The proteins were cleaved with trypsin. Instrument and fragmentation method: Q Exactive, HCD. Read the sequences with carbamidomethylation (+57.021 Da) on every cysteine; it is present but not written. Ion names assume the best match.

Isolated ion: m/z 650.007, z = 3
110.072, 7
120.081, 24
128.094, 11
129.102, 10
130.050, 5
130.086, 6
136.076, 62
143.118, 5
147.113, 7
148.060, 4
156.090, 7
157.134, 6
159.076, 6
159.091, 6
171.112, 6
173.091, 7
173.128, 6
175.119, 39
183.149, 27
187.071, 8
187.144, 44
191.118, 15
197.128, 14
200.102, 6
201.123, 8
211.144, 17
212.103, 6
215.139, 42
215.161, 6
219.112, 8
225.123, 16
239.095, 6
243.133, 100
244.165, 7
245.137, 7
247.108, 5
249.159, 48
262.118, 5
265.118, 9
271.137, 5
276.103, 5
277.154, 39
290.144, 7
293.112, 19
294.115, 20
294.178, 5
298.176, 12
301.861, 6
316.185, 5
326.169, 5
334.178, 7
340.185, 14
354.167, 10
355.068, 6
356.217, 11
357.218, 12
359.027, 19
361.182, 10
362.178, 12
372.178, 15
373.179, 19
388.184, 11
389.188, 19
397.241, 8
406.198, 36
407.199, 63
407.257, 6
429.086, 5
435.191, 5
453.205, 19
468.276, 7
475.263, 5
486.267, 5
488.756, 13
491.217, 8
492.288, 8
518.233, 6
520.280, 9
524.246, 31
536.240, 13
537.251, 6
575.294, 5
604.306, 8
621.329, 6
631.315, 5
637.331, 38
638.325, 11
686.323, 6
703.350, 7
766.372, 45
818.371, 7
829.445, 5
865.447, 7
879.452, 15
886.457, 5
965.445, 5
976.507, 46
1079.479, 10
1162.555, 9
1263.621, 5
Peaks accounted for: y1 (175.119) | y2 (290.144) | y3 (453.205) | y4 (524.246) | y5 (637.331) | y6 (766.372) | y7 (879.452) | y8 (976.507) | y8²⁺ (488.756) | y10 (1162.555) | y11 (1263.621) | b2 (215.139) | b3 (316.185) | y3-H2O (435.191) | b2-H2O (197.128) | b3-H2O (298.176) | b4-H2O (397.241) | b5-H2O (468.276) | a2 (187.144) | int(AQA) (271.137) | int(EPL) (340.185) | int(LEL) (356.217) | imm. Y (136.076)
Top hit: TLTVAQATGEPLELAYDR, probability 0.98
PTMs: none
Chemical formula: C85H138N22O30
Theoretical neutral mass: 1946.9949 Da
Explained intensity: 35%
Bond coverage: 12 of 17